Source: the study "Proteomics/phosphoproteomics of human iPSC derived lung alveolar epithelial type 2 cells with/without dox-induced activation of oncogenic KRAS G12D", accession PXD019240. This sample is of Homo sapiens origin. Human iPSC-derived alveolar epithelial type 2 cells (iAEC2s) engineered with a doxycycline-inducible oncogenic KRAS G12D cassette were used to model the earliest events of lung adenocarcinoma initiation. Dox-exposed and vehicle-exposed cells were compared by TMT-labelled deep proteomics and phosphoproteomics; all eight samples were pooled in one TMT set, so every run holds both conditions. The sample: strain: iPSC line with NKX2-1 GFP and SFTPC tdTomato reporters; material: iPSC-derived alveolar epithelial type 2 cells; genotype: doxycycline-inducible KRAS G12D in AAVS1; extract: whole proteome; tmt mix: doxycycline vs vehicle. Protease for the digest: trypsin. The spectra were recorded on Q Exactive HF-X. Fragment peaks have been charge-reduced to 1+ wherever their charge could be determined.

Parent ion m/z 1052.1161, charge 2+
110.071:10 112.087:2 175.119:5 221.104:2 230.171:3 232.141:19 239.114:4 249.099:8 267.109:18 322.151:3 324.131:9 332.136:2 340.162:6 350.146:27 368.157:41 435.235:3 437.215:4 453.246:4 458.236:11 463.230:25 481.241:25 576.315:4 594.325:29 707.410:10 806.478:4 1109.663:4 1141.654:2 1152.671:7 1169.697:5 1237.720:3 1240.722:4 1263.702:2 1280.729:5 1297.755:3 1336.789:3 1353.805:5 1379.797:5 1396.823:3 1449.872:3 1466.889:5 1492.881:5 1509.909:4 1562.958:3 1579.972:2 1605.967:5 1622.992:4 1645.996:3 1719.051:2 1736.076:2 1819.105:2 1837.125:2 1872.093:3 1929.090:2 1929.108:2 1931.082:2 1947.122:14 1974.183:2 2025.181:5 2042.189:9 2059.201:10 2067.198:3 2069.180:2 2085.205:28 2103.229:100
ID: [+42.0106]-SHTILLVQPTK[+229.1629]RPEGR
Est. probability: 0.99
Theoretical neutral mass: 2102.2163 Da; Precursor mass error: +0.6 ppm; Bonds covered: 11 of 15; Organism: Homo sapiens; Measured neutral mass: 2102.218 Da
Assigned peaks: 110.071 imm(H) | 112.087 imm(R-NH3) | 175.119 y1 | 230.171 intact tag | 232.141 y2 | 239.114 a2 | 249.099 b2-H2O | 267.109 b2 | 340.162 a3 | 350.146 b3-H2O | 368.157 b3 | 453.246 a4 | 458.236 y4 | 463.230 b4-H2O | 481.241 b4 | 576.315 b5-H2O | 594.325 b5 | 707.410 b6 | 806.478 b7 | 1152.671 y8-NH3 | 1169.697 y8 | 1280.729 y9-NH3 | 1297.755 y9 | 1379.797 y10-NH3 | 1396.823 y10 | 1492.881 y11-NH3 | 1509.909 y11 | 1605.967 y12-NH3 | 1622.992 y12 | 1645.996 b12 | 1719.051 y13-NH3 | 1736.076 y13 | 1819.105 y14-H2O | 1837.125 y14 | 1872.093 b14 | 1929.108 b15 | 1974.183 y15 | 2103.229 precursor